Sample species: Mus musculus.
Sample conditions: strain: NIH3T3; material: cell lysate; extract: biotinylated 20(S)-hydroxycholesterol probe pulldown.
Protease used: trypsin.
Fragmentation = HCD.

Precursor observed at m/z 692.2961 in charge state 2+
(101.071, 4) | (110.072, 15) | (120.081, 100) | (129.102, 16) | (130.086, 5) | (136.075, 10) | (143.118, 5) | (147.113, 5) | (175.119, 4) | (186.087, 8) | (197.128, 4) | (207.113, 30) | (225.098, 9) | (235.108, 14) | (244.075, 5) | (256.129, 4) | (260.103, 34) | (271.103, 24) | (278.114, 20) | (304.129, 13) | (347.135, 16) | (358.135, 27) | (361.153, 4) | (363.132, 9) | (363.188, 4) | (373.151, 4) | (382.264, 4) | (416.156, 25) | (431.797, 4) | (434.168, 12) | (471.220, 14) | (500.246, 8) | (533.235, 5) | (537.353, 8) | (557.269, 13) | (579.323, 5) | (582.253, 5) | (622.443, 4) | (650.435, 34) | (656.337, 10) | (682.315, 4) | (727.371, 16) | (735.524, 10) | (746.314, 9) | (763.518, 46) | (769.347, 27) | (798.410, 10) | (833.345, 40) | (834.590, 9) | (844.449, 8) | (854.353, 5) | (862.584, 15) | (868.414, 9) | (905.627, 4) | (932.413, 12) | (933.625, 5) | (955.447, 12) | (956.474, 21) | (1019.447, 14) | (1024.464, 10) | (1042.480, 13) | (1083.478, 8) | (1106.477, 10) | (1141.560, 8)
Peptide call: [Carbamyl]-SFSSVSM[Oxidation]QLSHD (85%); or none of these (15%)
Modified residues: carbamylation on the N-terminus and oxidation on M7
Monoisotopic mass: 1382.5772 Da
Cleavages seen: 8 of 11
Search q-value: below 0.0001
Organism: Mus musculus
Observed mass: 1382.578 Da
Order not shown by the fragments: S1-F2, M7-Q8, H11-D12
What each peak is: 271.103 (y2), 358.135 (y3), 471.220 (y4), 746.314 (y6), 833.345 (y7), 932.413 (y8), 1019.447 (y9), 1106.477 (y10), 278.114 (b2), 582.253 (y5-17), 682.315 (y6-64), 769.347 (y7-64), 868.414 (y8-64), 955.447 (y9-64), 1042.480 (y10-64), 260.103 (b2-18), 347.135 (b3-18), 434.168 (b4-18), 533.235 (b5-18), 207.113 (internal-FS-28), 225.098 (internal-SH), 235.108 (internal-FS), 363.132 (internal-SM[Oxidation]Q), 101.071 (immonium Q), 110.072 (immonium H), 120.081 (immonium F)